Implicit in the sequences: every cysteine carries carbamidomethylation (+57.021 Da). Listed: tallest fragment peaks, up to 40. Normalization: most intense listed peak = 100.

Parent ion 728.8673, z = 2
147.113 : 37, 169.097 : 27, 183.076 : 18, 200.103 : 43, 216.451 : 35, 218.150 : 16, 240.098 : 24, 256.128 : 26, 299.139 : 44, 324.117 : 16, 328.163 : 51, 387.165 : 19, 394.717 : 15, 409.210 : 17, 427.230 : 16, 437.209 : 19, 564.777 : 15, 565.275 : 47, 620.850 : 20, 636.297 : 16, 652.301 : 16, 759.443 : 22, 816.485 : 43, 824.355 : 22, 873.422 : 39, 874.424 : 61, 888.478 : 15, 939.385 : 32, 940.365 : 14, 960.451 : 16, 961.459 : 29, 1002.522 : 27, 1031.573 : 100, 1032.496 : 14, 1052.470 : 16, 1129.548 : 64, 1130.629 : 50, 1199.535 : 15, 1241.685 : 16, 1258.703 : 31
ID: EPDLNEANLSNLK
Assignment confidence: probable, 90%
Modified residues: none | Calculated monoisotopic mass: 1455.7205 Da | Precursor error: -0.3 ppm | Intensity explained: 12% | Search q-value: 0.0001 | Source protein: Proteasome activator complex subunit 1 (PSME1, Q4U5R3) | Neutral mass: 1455.720 Da
Peak annotations: 147.11 y1 | 324.12 b3-H2O | 437.21 b4-H2O | 759.44 y7 | 888.48 y8 | 1002.52 y9
Apparently also in the isolation window: AQQVSQGLDVLTAK (2+), giving 200.10 b2 | 218.15 y2 | 328.16 b3 | 427.23 b4 | 816.49 y8 | 1031.57 y10 | 1258.70 y12

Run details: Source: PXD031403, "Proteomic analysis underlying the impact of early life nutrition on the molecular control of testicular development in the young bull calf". The sample was sourced from Bos taurus. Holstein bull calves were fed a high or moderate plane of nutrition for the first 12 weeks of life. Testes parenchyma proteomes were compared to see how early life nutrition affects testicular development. The sample: material: testes parenchyma. The proteins were cleaved with trypsin. The mass spectrometer used was Q Exactive, with HCD as the fragmentation method.